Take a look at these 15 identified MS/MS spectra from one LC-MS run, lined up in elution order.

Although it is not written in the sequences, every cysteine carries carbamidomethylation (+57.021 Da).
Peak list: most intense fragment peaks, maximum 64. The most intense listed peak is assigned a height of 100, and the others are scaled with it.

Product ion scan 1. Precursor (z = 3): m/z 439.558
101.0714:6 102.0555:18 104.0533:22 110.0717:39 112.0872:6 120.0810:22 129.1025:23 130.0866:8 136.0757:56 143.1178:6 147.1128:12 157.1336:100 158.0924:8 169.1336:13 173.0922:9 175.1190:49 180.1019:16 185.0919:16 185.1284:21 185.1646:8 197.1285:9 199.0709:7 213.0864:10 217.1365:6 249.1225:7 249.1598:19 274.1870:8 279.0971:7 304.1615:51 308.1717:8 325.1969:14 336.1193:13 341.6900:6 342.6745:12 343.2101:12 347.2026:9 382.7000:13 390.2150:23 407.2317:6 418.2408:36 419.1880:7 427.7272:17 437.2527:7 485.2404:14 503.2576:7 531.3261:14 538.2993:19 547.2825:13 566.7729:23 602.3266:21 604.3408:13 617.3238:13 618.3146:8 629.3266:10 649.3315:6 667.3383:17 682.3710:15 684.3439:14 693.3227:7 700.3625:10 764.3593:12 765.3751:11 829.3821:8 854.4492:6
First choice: AIYDGLHKDER (0.99)
Mods: none; Calculated mass: 1315.6521 Da; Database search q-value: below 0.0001; Order not fixed by the main ion series: A1-I2, G5-L6
Identified fragments:
ion	m/z
imm(E)	102.06
imm(H)	110.07
imm(R-NH3)	112.09
imm(Y)	136.08
a2	157.13
y1-NH3	158.09
y1	175.12
b2	185.13
internal YD	279.10
y2	304.16
internal GLH	308.17
internal YDG	336.12
y5++	342.67
y6-H2O++	390.22
y3	419.19
y7++	427.73
y8++	485.24
y4	547.28
y9++	566.77
y5	684.34
y7	854.45

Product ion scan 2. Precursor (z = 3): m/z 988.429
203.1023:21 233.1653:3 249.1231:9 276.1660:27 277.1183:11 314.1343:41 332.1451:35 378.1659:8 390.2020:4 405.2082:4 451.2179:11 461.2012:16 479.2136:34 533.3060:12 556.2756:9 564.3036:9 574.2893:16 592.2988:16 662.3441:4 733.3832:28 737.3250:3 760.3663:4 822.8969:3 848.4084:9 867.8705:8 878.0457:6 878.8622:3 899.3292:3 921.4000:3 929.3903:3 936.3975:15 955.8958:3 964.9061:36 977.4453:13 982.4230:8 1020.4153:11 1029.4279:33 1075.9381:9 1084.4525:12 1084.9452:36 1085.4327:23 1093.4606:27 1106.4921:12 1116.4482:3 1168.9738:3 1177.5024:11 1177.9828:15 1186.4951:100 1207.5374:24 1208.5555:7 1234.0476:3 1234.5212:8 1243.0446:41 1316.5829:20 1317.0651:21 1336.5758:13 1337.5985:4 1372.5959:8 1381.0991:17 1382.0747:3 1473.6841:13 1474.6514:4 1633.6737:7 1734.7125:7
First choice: TTEFLWQEGHTCHETEEDAEKETR (0.99)
Mods: only the fixed ones; Calculated mass: 2962.2675 Da; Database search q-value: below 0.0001; Order not fixed by the main ion series: T23-R24
Identified fragments:
ion	m/z
b2	203.10
internal EF-CO	249.12
y2	276.17
internal EF	277.12
b3-H2O	314.13
b3	332.15
internal TEF	378.17
internal EFL	390.20
y3	405.21
a4	451.22
b4-H2O	461.20
b4	479.21
y4	533.31
a5	564.30
b5-H2O	574.29
b5	592.30
y5	662.34
y6	733.38
y12++	737.33
b6-H2O	760.37
y7	848.41
y14++	867.87
y21+++	878.05
b14++	878.86
b15++	929.39
y15++	936.40
y16-H2O++	955.90
y16++	964.91
y8	977.45
parent-H2O+++	982.42
y17-H2O++	1020.42
y17++	1029.43
y18-H2O++	1084.45
y18-NH3++	1084.95
y18++	1093.46
y9	1106.49
y19-H2O++	1177.50
y19-NH3++	1177.98
y19++	1186.50
y10	1207.54
y20-H2O++	1234.05
y20-NH3++	1234.52
y20++	1243.04
y21++	1316.58
y11	1336.58
y22-NH3++	1372.60
y22++	1381.10
y13	1633.67
y14	1734.71

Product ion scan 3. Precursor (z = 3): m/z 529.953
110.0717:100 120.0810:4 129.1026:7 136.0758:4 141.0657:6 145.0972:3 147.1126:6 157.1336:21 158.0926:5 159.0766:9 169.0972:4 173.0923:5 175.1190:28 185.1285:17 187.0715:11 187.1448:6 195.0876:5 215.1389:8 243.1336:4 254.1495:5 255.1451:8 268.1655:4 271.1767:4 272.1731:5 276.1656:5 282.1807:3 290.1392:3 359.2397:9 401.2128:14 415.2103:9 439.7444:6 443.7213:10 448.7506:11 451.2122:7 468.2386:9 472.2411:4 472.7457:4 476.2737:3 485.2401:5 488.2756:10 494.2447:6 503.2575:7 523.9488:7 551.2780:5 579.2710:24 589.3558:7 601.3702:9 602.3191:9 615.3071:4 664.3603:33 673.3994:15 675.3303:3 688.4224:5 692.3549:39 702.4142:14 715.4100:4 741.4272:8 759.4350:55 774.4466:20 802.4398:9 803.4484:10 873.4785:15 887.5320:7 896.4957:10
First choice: RMYQLHGTIEALR (0.99)
Mods: none; Calculated mass: 1586.8351 Da; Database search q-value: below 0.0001; Order not fixed by the main ion series: R1-Y3, I9-E10, A11-L12
Identified fragments:
ion	m/z
imm(H)	110.07
imm(Y)	136.08
internal GT-H2O	141.07
internal AL-CO	157.13
y1-NH3	158.09
internal GT	159.08
y1	175.12
internal AL	185.13
internal TI-CO	187.14
internal HG	195.09
internal TI	215.14
internal IE	243.13
y2-NH3	271.18
b4++	290.14
y3	359.24
b6++	415.21
y8-H2O++	439.74
b7++	443.72
y8++	448.75
b3	451.21
b8-H2O++	485.24
b8++	494.24
parent-H2O+++	523.95
a4	551.28
b4	579.27
y5	601.37
b10++	615.31
a5	664.36
b5-NH3	675.33
b5	692.35
y6	702.41
y7-H2O	741.43
y7	759.44
y8	896.50
Probable co-eluting peptide: ADADVIESIK/2 at m/z 530.78, with y1 147.11, b2 187.07, y4 476.27, y5 589.36, y6 688.42, y7 803.45

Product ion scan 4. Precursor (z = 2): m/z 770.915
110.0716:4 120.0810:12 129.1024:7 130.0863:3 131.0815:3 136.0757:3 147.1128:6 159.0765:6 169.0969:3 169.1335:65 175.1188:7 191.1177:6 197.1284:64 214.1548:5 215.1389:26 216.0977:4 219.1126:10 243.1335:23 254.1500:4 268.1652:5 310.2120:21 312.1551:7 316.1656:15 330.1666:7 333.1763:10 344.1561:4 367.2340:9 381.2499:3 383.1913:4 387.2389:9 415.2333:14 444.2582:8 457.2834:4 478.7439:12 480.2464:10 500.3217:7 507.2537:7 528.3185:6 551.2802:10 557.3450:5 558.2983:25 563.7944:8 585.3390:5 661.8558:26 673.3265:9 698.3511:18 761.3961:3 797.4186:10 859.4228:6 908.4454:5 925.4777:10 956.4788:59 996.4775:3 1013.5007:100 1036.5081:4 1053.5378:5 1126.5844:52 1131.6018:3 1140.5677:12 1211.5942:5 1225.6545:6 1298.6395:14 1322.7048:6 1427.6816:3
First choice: FAPVLGPSVDNPATR (0.90)
Mods: none; Calculated mass: 1539.8045 Da; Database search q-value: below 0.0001; Order not fixed by the main ion series: F1-A2, S8-V9, P12-T14
Identified fragments:
ion	m/z
imm(F)	120.08
internal AP	169.10
internal PV-CO	169.13
y1	175.12
a2	191.12
internal PV	197.13
b2	219.11
internal APV	268.17
internal PVL	310.21
b3	316.17
internal PVLG	367.23
internal APVL	381.25
a4	387.24
b4	415.23
y4	444.26
y9++	478.74
a5	500.32
y10++	507.25
b5	528.32
a6	557.35
y5	558.30
y11++	563.79
b6	585.34
y13++	661.86
y6	673.33
y8	859.42
y9	956.48
y10-NH3	996.48
y10	1013.50
y11	1126.58
y12	1225.65
y13	1322.70
Probable co-eluting peptide: IESASQQVFAFGEK/2 at m/z 770.88, with y1 147.11, b2 243.13, b3 330.17, y3 333.18, y4 480.25, y5 551.28, y6 698.35, y7 797.42, y8 925.48, y9 1053.54, y10 1140.57, y12 1298.64, y13 1427.68

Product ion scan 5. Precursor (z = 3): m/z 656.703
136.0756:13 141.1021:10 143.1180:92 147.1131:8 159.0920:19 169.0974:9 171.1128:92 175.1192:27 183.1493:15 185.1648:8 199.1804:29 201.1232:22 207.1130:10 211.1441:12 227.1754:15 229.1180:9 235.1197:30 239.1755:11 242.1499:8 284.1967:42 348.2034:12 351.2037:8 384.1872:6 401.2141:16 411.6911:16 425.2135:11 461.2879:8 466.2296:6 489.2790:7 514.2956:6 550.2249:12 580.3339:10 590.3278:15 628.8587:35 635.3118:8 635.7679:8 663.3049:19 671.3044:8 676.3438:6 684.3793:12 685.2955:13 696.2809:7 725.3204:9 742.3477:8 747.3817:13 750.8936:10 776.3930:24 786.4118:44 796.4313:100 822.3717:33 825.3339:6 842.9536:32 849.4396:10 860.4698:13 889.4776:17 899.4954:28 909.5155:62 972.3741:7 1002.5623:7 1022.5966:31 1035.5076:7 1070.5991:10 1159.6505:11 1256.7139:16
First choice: AVLLADEPHILPANLPER (0.99)
Mods: none; Calculated mass: 1967.0840 Da; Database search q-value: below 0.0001; Order not fixed by the main ion series: A1-V2, D6-E7, P12-N14, P16-E17
Identified fragments:
ion	m/z
internal PA-CO	141.10
a2	143.12
internal PA	169.10
b2	171.11
y1	175.12
internal LP-CO	183.15
internal LL-CO	199.18
internal LP	211.14
internal LL	227.18
internal PH	235.12
b3	284.20
internal PHI	348.20
y3-NH3	384.19
y3	401.21
internal PHIL	461.29
y4	514.30
y10++	580.33
y11++	628.86
y12-H2O++	684.38
y13++	750.89
y14++	786.41
y7	796.43
y15++	842.95
y16++	899.50
y8	909.52
y9	1022.60
y10	1159.65
y11	1256.71

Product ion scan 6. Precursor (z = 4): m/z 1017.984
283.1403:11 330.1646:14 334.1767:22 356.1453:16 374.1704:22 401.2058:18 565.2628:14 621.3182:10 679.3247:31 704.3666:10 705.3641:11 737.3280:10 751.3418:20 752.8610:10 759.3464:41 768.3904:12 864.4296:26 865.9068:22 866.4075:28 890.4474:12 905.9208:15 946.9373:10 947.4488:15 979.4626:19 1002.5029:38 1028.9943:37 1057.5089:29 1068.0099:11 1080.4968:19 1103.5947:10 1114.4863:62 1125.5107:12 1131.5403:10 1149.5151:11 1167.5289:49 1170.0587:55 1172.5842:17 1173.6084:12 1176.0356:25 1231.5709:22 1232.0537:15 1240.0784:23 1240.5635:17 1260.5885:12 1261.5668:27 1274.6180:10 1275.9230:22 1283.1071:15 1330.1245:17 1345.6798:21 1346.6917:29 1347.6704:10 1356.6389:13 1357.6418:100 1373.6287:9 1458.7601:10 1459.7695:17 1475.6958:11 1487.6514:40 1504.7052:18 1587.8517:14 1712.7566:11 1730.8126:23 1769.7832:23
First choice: SKGYEWLSESPPPTHNFVGPQPEFPEEPHFYVDPK (0.99)
Mods: none; Calculated mass: 4067.9006 Da; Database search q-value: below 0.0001; Order not fixed by the main ion series: S1-E5, S8-E9, P11-N16, P20-Q21, P22-E23, P28-H29, Y31-D33, P34-K35
Identified fragments:
ion	m/z
internal GPQ	283.14
internal LSE	330.16
internal PEE	356.15
internal PEF	374.17
b5	565.26
y5	621.32
y11++	679.32
internal PEEPHF	737.33
b6	751.34
y12++	752.86
internal PHFYVD	759.35
y6	768.39
b7	864.43
y14++	865.91
y14++ isotope	866.41
b16++	905.92
b17++	979.46
y8	1002.50
b18++	1028.99
b19++	1057.51
b9	1080.50
y9	1131.54
b10-H2O	1149.52
b10	1167.53
b21++	1170.06
y10	1260.59
b33+++	1275.92
b23++	1283.11
b24++	1356.64
y11	1357.64
y12	1504.71
y14	1730.81

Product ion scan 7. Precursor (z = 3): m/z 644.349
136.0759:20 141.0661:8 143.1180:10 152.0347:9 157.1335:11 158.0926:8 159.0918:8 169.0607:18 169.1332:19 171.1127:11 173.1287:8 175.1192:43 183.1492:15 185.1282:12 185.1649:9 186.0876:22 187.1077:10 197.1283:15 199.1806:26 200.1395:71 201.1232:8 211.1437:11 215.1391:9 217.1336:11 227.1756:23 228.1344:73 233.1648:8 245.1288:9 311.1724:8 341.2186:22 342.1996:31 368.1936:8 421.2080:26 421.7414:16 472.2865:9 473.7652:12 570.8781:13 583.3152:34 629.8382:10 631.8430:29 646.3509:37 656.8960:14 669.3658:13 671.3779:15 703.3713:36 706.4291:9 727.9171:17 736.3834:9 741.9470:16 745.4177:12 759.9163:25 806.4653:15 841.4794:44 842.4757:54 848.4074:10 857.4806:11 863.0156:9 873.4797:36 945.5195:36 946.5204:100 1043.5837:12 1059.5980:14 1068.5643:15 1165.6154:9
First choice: LLDVPMPPPEPVSSPSLR (0.99)
Mods: none; Calculated mass: 1930.0234 Da; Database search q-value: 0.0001; Order not fixed by the main ion series: V4-M6, P9-E10, P15-L17
Identified fragments:
ion	m/z
y1-NH3	158.09
y1	175.12
a2	199.18
b2	227.18
y4-NH3++	228.13
b3	342.20
internal PPPE	421.21
y8++	421.74
y4	472.29
y11++	583.32
y12++	631.84
y6	646.35
b6	669.37
y7	745.42
y8	842.48
y10	1068.56
y11	1165.62

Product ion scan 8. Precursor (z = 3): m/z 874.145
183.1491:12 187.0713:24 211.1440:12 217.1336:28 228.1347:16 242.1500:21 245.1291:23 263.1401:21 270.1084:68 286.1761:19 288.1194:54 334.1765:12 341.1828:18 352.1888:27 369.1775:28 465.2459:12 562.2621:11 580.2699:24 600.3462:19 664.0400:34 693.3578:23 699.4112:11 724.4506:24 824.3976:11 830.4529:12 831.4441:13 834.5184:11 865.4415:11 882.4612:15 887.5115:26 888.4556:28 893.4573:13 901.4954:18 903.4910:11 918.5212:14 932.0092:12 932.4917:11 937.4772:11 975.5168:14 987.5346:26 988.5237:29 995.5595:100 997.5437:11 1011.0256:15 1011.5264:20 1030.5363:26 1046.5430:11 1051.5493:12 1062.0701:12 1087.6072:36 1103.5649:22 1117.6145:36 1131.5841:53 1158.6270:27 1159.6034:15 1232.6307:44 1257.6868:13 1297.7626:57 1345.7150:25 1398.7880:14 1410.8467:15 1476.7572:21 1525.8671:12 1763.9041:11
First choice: GETVPFPGPGGVDIPITVYPRPVQK (0.90)
Mods: none; Calculated mass: 2619.4061 Da; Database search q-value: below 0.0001; Order not fixed by the main ion series: G1-E2, P5-F6, P7-G8, P9-V12, P15-V18, P20-K25
Identified fragments:
ion	m/z
b2	187.07
b3-H2O	270.11
b3	288.12
b4-H2O	369.18
internal PGPGGV	465.25
y6	724.45
y7	887.51
y17++	918.52
y19++	995.56
y21++	1117.61
y11	1297.76
y12	1410.85
y13	1525.87

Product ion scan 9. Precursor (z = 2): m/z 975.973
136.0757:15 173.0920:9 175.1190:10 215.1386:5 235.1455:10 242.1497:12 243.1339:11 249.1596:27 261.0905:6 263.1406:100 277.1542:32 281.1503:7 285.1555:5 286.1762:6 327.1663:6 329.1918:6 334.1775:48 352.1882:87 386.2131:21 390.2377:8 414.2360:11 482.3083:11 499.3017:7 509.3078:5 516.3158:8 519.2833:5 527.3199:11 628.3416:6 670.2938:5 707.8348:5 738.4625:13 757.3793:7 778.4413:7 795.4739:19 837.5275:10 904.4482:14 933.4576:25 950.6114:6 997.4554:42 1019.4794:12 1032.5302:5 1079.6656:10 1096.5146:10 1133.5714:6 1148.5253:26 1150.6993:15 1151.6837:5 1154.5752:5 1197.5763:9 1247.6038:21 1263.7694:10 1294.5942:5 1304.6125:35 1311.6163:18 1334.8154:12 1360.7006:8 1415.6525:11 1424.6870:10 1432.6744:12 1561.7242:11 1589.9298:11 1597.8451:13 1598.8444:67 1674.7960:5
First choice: YLLEQGVEDFEELGPGR (0.99)
Mods: none; Calculated mass: 1949.9371 Da; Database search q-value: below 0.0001; Order not fixed by the main ion series: Y1-L2, P15-G16
Identified fragments:
ion	m/z
imm(Y)	136.08
y1	175.12
a2	249.16
b2	277.15
internal QGV	285.16
y3	329.19
y4	386.21
b3	390.24
y5	499.30
b4	519.28
y6	628.34
y13-H2O++	707.83
y7	757.38
y8	904.45
y9	1019.48
y10	1148.53
y11	1247.60
y12	1304.61
y13-NH3	1415.65
y13	1432.67
y14	1561.72
y15	1674.80
Probable co-eluting peptide: EMTPSAALAEIVGAKPLPR/2 at m/z 976.04, with b2 261.09, y4 482.31, y7 738.46, y8 837.53, y9 950.61, y11 1150.70, y13 1334.82, y16 1589.93

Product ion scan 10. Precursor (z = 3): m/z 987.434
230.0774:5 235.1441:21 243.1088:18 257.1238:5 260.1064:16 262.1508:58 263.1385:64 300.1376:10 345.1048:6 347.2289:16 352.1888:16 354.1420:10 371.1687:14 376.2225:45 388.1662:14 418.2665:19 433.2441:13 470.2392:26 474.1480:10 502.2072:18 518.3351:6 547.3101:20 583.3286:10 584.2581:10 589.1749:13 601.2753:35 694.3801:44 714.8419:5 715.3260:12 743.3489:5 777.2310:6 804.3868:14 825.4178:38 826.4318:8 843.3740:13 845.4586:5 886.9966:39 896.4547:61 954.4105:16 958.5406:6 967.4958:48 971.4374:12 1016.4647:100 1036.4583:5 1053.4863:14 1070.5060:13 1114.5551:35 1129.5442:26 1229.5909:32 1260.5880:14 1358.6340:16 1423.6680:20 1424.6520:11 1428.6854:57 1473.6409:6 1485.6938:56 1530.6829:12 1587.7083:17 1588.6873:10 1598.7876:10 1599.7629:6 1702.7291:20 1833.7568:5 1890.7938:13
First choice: MQQNVNQQVGMDGGDEDFAAMFEASLK (0.99)
Mods: none; Calculated mass: 2959.2786 Da; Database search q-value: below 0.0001; Order not fixed by the main ion series: M1-Q2, S25-K27
Identified fragments:
ion	m/z
internal DGG	230.08
internal QN	243.11
internal QQ	257.12
b2	260.11
internal DGGD	345.10
y3	347.23
internal QQN	371.17
b3	388.17
y4	418.27
internal QQNV	470.24
b4	502.21
y5	547.31
b5-NH3	584.26
b5	601.28
y6	694.38
b6	715.33
y7	825.42
b7	843.37
y8	896.45
b8-NH3	954.41
y9	967.50
b8	971.44
b9-NH3	1053.49
b9	1070.51
y10	1114.56
y11	1229.59
y12	1358.63
y13	1473.64
y14	1530.68
y15	1587.71
y16	1702.73
y17	1833.76
y18	1890.79

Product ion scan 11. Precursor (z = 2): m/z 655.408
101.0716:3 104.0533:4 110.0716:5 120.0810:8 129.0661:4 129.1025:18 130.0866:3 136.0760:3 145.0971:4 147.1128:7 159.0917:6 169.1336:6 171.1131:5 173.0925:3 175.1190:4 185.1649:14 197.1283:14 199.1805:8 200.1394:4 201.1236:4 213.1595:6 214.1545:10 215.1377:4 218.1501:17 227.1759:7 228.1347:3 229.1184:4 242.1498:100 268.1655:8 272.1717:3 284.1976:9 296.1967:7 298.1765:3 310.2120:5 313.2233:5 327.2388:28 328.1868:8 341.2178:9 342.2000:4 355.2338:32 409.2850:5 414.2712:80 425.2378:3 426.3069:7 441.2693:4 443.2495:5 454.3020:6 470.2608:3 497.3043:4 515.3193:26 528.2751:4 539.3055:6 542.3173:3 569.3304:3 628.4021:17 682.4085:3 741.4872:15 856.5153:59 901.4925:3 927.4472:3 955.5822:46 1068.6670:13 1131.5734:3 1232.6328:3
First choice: AGLLVDLLTPVAK (0.99)
Mods: none; Calculated mass: 1308.8017 Da; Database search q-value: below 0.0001; Order not fixed by the main ion series: A1-G2, P10-V11
Identified fragments:
ion	m/z
a2	101.07
b2	129.07
y1-H2O	129.10
y1-NH3	130.09
y1	147.11
internal PV-CO	169.13
internal GL	171.11
internal LV-CO	185.16
internal PV	197.13
internal LL-CO	199.18
y2-H2O	200.14
y2-NH3	201.12
internal LV	213.16
a3	214.15
internal LT	215.14
y2	218.15
internal LL	227.18
internal DL	229.12
b3	242.15
internal PVA	268.17
internal GLL	284.20
internal TPV	298.18
a4	327.24
internal LVD	328.19
internal DLL	342.20
b4	355.23
y4	414.27
a5	426.31
internal LLVD	441.27
internal DLLT	443.25
b5	454.30
y5-H2O	497.30
y5	515.32
b6	569.33
y6	628.40
b7	682.41
y7	741.49
y8	856.52
y9	955.58
y10	1068.67

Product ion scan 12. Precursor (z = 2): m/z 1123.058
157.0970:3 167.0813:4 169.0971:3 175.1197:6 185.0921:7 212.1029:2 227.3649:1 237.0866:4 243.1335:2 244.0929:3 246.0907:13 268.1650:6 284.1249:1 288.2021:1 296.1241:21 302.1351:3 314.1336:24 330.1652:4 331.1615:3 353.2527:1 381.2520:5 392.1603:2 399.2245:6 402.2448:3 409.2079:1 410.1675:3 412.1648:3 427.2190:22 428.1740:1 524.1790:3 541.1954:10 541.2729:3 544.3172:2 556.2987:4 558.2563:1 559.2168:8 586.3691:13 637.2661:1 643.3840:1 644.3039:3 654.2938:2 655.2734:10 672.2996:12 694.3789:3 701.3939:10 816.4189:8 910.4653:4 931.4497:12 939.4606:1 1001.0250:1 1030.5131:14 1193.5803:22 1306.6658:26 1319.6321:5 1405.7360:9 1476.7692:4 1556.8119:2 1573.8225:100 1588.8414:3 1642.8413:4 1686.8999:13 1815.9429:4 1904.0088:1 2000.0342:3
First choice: MNPSELPAVLYVDDDALNLR (0.99)
Mods: none; Calculated mass: 2244.1096 Da; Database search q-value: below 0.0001; Order not fixed by the main ion series: M1-N2, P3-S4, A16-L17
Identified fragments:
ion	m/z
internal PS-CO	157.10
internal PS-H2O	167.08
internal PA	169.10
y1	175.12
internal PS	185.09
internal NP	212.10
internal EL	243.13
b2	246.09
internal PAV	268.17
y2	288.20
internal PSE-H2O	296.12
internal PSE	314.13
internal SEL	330.17
internal LPAV	381.25
y3	402.24
b4-H2O	412.16
internal PSEL	427.22
internal PAVLY	544.32
b5	559.22
y5	586.37
internal PAVLYV	643.38
a6	644.30
b6-H2O	654.29
b6-NH3	655.27
b6	672.30
y6	701.39
y7	816.42
y8	931.45
b9	939.46
y9	1030.51
y10	1193.58
y11	1306.67
y12	1405.74
y13	1476.77
y14-NH3	1556.81
y14	1573.82
y15	1686.90
y16	1815.94
y18	2000.03

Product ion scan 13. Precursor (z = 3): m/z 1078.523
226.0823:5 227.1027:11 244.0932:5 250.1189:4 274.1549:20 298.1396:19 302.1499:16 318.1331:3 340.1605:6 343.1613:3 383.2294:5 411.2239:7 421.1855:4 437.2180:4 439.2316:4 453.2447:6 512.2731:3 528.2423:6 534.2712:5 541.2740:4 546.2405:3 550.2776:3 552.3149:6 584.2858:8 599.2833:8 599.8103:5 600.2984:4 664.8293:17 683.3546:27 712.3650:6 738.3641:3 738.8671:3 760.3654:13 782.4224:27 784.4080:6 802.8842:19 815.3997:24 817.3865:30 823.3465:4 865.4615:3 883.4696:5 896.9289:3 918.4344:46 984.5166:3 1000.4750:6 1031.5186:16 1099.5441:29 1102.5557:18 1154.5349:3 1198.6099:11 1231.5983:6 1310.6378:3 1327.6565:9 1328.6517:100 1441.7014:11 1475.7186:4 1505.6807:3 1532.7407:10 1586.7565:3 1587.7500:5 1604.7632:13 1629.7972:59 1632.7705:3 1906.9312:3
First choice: VPGGQLMVTTDVENYPGFPEAITGPELMDR (0.95)
Mods: none; Calculated mass: 3232.5421 Da; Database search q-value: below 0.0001; Order not fixed by the main ion series: V1-Q5, P25-E26, M28-R30
Identified fragments:
ion	m/z
internal EN-H2O	226.08
internal PE	227.10
internal EN	244.09
internal PEA	298.14
internal PGF	302.15
internal PGGQ	340.16
internal VEN	343.16
internal PEAI	411.22
y3	421.19
b5	439.23
internal PGGQL	453.24
internal PEAIT	512.27
internal PGFPE	528.24
y4	534.27
b6	552.31
internal PGGQLM	584.29
internal PGFPEA	599.28
y12++	664.83
b7	683.35
y13++	738.36
y13++ isotope	738.87
y6	760.37
b8	782.42
y15++	815.40
y7	817.39
b9-H2O	865.46
b9	883.47
y16++	896.93
y8	918.43
b10	984.52
y9	1031.52
b11	1099.54
y10	1102.56
b12	1198.61
y11	1231.60
b13-NH3	1310.64
b13	1327.66
y12	1328.65
b14	1441.70
y13	1475.72
y14	1532.74
b15-H2O	1586.76
b15-H2O isotope	1587.75
b15	1604.76
y15	1629.80

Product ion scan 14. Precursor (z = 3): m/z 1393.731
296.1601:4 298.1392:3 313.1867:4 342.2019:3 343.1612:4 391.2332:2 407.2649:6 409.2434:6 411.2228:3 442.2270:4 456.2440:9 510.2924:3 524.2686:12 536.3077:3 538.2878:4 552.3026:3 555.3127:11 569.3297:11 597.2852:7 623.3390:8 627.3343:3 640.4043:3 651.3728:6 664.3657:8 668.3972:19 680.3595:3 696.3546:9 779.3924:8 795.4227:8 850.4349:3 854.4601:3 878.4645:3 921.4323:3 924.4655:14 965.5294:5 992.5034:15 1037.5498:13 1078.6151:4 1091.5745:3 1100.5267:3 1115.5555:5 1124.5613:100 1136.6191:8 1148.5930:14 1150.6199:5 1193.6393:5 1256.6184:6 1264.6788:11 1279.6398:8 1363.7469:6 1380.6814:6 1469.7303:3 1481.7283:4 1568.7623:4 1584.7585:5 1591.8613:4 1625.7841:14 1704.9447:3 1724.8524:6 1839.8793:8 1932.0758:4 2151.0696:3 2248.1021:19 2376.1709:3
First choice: VNVELLPEALGEVVEIVGAPPTIDVGSTTMGVNVDQEFIK (0.99)
Mods: none; Calculated mass: 4178.1708 Da; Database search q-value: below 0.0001; Order not fixed by the main ion series: V1-V3, P7-A9, G11-E12, V14-E15, G18-A19, P21-I23, F38-K40
Identified fragments:
ion	m/z
b3-NH3	296.16
internal PEA	298.14
b3	313.19
internal VEL	342.20
internal NVE	343.16
y3	407.26
internal PPTI	409.24
internal LPEA	411.22
b4	442.23
internal NVEL	456.24
internal PPTID	524.27
y4	536.31
b5-NH3	538.29
b5	555.31
internal PEALGE	597.29
internal PPTIDV	623.34
a6	640.40
b6-NH3	651.37
y5	664.37
b6	668.40
y6	779.39
y7	878.46
b9	965.53
y8	992.50
b10	1078.62
y9	1091.57
y21-H2O++	1115.56
y21++	1124.56
y10	1148.59
b12	1264.68
y11	1279.64
b13	1363.75
y12	1380.68
y13	1481.73
y14	1568.76
b15	1591.86
y15	1625.78
b16	1704.94
y16	1724.85
y17	1839.88
b19	1932.08
y20	2151.07
y21	2248.10
y23	2376.17

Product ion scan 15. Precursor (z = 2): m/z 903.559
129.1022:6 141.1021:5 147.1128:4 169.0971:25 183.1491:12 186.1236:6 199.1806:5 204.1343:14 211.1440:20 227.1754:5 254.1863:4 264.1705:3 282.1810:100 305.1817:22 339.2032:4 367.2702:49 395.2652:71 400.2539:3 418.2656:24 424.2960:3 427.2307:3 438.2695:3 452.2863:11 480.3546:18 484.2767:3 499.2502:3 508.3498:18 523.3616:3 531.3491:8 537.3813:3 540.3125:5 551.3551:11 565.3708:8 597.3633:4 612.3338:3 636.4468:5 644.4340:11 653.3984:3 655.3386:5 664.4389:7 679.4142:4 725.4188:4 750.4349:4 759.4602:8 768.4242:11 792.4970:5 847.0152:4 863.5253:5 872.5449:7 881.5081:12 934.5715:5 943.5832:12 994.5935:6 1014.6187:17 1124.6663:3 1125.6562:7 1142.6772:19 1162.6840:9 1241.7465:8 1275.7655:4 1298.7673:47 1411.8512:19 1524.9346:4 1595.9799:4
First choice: LPALIGVQAALDLILTGK (0.99)
Mods: none; Calculated mass: 1805.1026 Da; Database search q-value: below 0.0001; Order not fixed by the main ion series: none
Identified fragments:
ion	m/z
y1-H2O	129.10
internal PA-CO	141.10
y1	147.11
internal PA	169.10
a2	183.15
y2-H2O	186.12
internal LI-CO	199.18
y2	204.13
b2	211.14
internal LI	227.18
a3	254.19
b3-H2O	264.17
b3	282.18
y3	305.18
a4	367.27
b4	395.27
y4-H2O	400.25
y4	418.27
internal PALIG	452.29
a5	480.35
b5	508.35
y5	531.35
internal PALIGV	551.36
b6	565.37
a7	636.45
y6	644.43
b7	664.44
y7	759.46
b8	792.50
y17++	847.02
y8	872.54
b10	934.57
y9	943.58
y10	1014.62
y11-H2O	1124.67
y11-NH3	1125.66
y11	1142.68
b12	1162.68
y12	1241.75
b13	1275.77
y13	1298.77
y14	1411.85
y15	1524.93
y16	1595.98

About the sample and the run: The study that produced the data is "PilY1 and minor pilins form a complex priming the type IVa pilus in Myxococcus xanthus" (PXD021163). Sample species: Myxococcus xanthus DK 1622. Sample details: strain: DK1622 derivative. The protease used was trypsin. Data were collected on Q Exactive.